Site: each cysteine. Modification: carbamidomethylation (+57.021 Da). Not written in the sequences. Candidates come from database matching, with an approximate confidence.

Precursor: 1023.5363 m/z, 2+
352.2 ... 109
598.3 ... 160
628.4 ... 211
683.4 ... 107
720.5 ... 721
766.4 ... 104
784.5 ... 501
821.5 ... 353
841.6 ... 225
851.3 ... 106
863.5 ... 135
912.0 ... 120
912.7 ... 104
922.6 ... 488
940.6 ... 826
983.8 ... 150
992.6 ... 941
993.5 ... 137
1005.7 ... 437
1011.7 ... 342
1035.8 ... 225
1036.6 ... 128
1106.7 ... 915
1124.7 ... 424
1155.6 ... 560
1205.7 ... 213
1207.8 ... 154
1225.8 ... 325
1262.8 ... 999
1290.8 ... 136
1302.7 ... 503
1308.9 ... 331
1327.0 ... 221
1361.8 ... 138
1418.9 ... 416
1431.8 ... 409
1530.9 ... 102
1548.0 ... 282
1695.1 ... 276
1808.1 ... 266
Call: THLFEGVGVALTTPFTNNK - high
Modifications: none
Elemental formula: C93H144N24O28
Error: -0.1 ppm
Backbone bonds with an ion: 12 of 18
Precursor neutral mass: 2045.058 Da
Residues whose order the peaks leave open: T1-H2, P14-K19
Peak labels: 720.5 y(6); 821.5 y(7); 922.6 y(8); 1035.8 y(9); 1106.7 y(10); 1205.7 y(11); 1262.8 y(12); 1361.8 y(13); 1418.9 y(14); 1548.0 y(15); 1695.1 y(16); 1808.1 y(17); 352.2 b(3); 628.4 b(5); 784.5 b(7); 841.6 b(8); 940.6 b(9); 1011.7 b(10); 1124.7 b(11); 1225.8 b(12); 1327.0 b(13); 1530.9 y(15)-NH3; 1207.8 b(12)-H2O; 1308.9 b(13)-H2O; 912.7 a(9); 1036.6 y(9) M+1

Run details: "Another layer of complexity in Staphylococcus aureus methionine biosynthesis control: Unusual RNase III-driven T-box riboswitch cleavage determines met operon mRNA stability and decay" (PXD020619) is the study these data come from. The sample comes from Staphylococcus aureus subsp. aureus str. Newman. Digested with trypsin. Expect fragment mass errors of up to 0.5 m/z.